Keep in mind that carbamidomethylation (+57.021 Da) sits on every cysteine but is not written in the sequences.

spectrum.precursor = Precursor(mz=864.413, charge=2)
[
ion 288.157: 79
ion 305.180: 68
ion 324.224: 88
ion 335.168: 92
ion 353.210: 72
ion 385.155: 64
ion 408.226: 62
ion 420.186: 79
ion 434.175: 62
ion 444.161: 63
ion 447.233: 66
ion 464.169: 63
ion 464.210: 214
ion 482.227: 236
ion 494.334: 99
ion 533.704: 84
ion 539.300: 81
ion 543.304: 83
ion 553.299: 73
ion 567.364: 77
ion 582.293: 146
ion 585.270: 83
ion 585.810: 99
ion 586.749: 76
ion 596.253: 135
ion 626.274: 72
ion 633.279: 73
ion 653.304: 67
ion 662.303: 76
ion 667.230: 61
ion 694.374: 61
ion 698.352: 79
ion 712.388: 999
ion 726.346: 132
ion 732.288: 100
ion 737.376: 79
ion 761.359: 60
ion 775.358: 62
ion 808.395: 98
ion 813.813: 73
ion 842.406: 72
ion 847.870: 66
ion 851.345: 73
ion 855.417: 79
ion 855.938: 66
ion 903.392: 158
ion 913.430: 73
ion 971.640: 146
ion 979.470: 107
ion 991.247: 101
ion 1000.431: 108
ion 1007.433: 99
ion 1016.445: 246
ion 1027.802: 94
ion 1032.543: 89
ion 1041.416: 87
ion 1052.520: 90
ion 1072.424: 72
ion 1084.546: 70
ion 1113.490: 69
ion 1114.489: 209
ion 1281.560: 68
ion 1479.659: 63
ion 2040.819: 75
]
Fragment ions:
b_3: 408.226
internal PPASE: 482.227
y_7-H2O: 694.374
y_7: 712.388
precursor-H2O++: 855.417
b_8: 1016.445
b_9: 1113.490
b_11: 1281.560
b_13-H2O: 1479.659
Top hit: IFFYDSENPPASEVL
Confidence: 0.70

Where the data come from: Material from Homo sapiens was analysed. Digestion: trypsin. Instrument used: timsTOF Pro. The software merged each recognised isotope cluster into one peak at charge 1.